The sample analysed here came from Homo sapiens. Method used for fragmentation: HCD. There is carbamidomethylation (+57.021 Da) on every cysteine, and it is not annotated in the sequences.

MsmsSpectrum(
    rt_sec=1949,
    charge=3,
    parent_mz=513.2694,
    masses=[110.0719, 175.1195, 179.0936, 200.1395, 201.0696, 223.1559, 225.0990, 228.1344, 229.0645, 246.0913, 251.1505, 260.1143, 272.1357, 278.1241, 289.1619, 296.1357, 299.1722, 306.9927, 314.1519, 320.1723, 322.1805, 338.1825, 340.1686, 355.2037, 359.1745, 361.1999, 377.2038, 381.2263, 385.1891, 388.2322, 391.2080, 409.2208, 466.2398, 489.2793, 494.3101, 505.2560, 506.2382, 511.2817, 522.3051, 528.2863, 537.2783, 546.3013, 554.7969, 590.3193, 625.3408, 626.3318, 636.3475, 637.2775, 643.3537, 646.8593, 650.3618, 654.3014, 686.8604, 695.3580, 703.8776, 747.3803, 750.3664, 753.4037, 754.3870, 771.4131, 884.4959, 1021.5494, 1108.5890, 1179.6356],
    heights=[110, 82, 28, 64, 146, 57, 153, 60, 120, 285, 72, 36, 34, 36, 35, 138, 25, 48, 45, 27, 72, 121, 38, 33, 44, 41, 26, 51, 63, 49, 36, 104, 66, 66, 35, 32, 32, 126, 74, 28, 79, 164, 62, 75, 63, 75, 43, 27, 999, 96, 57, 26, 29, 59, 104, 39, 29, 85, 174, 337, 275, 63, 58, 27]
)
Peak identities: 110.0719 H immonium; 175.1195 y(1); 200.1395 internal-NL-CO; 223.1559 internal-HI-CO; 225.0990 internal-SH; 228.1344 internal-NL; 229.0645 b(2)-NH3; 246.0913 b(2); 251.1505 internal-HI; 272.1357 y(2)-NH3; 278.1241 internal-ASH-H2O; 289.1619 y(2); 296.1357 internal-ASH; 299.1722 internal-NLA; 320.1723 internal-SHI-H2O; 322.1805 y(6)++; 338.1825 internal-SHI; 359.1745 b(3); 377.2038 y(7)-H2O++; 388.2322 y(3); 409.2208 internal-LASH; 466.2398 internal-SHIQ; 489.2793 y(4); 511.2817 y(9)++; 528.2863 y(5)-H2O; 546.3013 y(5); 554.7969 y(10)++; 590.3193 y(11)++; 625.3408 y(6)-H2O; 626.3318 y(6)-NH3; 637.2775 b(6)-NH3; 643.3537 y(6); 646.8593 y(12)++; 654.3014 b(6); 703.8776 y(13)++; 750.3664 b(7)-NH3; 753.4037 y(7)-H2O; 754.3870 y(7)-NH3; 771.4131 y(7); 884.4959 y(8); 1021.5494 y(9); 1108.5890 y(10); 1179.6356 y(11)
Peptide call: MNLASHIQPGTVNR
P(correct): 99%
PTMs: none; Calculated monoisotopic mass: 1536.7831 Da; Matched intensity: 82%; Cleavages seen: 13 of 13; From protein: Transcriptional repressor p66-beta (GATAD2B, Q8WXI9); Precursor neutral mass: 1536.786 Da; Order not fixed by the main ion series: none